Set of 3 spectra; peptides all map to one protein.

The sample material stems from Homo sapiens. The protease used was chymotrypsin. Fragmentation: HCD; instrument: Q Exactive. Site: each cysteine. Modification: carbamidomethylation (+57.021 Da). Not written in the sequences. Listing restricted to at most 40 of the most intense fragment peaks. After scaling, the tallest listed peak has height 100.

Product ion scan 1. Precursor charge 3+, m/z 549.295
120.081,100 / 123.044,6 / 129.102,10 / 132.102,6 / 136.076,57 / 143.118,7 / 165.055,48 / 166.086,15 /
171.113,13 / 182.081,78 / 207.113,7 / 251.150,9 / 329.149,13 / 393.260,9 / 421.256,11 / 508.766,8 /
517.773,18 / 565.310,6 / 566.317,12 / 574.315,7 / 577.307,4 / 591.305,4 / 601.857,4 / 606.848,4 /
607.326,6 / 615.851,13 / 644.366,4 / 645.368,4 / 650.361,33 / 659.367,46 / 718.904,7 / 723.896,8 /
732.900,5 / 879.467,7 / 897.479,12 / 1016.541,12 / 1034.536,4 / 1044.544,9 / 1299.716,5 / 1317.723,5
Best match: AVLHGEAPRISVSFY
Confidence in the match: 99%
Competing matches: nothing close
Explained peaks: 120.08 F immonium | 136.08 Y immonium | 143.12 a2+ | 171.11 b2+ | 182.08 y1+ | 251.15 LH internal | 329.15 y2+ | 393.26 a4+ | 421.26 b4+ | 566.32 b11++ | 606.85 b12-H2O++ | 607.33 b6+ | 615.85 b12++ | 650.36 b13-H2O++ | 659.37 b13++ | 723.90 b14-H2O++ | 732.90 b14++ | 1299.72 b13-H2O+ | 1317.72 b13+

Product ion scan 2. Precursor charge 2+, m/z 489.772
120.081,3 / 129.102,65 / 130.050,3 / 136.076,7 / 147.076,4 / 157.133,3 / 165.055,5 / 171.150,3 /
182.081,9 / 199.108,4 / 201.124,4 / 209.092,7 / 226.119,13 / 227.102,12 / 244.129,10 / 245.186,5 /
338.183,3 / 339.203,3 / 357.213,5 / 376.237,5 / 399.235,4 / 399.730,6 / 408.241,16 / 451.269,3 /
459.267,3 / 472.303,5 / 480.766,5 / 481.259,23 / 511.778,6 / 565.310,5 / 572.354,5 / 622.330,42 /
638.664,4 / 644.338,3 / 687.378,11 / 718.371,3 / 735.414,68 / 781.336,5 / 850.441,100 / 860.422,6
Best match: KDLGNLRY
Confidence in the match: 99%
Competing matches: nothing close
Explained peaks: 136.08 Y immonium | 182.08 y1+ | 199.11 b4-NH3++ | 226.12 b2-H2O+ | 227.10 b2-NH3+ | 244.13 b2+ | 338.18 y2+ | 339.20 b3-H2O+ | 357.21 b3+ | 399.24 b7++ | 451.27 y3+ | 480.77 precursor-H2O++ | 481.26 precursor-NH3++ | 565.31 y4+ | 622.33 y5+ | 735.41 y6+ | 850.44 y7+

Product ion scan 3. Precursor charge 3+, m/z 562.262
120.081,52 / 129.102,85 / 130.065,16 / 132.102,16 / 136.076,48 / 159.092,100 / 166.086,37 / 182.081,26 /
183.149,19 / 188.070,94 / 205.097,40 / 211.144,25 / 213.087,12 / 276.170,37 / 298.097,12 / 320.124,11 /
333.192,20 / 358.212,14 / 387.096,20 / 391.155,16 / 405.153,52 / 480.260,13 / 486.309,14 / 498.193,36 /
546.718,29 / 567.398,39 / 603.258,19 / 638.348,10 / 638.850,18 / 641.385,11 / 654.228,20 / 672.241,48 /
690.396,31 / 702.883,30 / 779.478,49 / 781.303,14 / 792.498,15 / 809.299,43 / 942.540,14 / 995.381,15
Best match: HCESSAHWPIFKW
Confidence in the match: 99%
Competing matches: nothing close
Explained peaks: 120.08 F immonium | 159.09 W immonium | 183.15 PI-CO internal | 205.10 y1+ | 211.14 PI internal | 276.17 FK internal | 298.10 b2+ | 333.19 y2+ | 358.21 PIF internal | 405.15 b7++ | 480.26 y3+ | 486.31 PIFK internal | 498.19 b8++ | 546.72 b9++ | 603.26 b10++ | 654.23 b6-H2O+ | 672.24 b6+ | 690.40 y5+ | 781.30 a7+ | 809.30 b7+ | 995.38 b8+

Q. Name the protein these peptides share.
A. Eukaryotic translation initiation factor 3 subunit B (EIF3B, P55884).

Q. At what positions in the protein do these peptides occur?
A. KDLGNLRY (288-295), HCESSAHWPIFKW (419-431), AVLHGEAPRISVSFY (578-592).

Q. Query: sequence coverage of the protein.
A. 4%, that is 36 of 814 residues.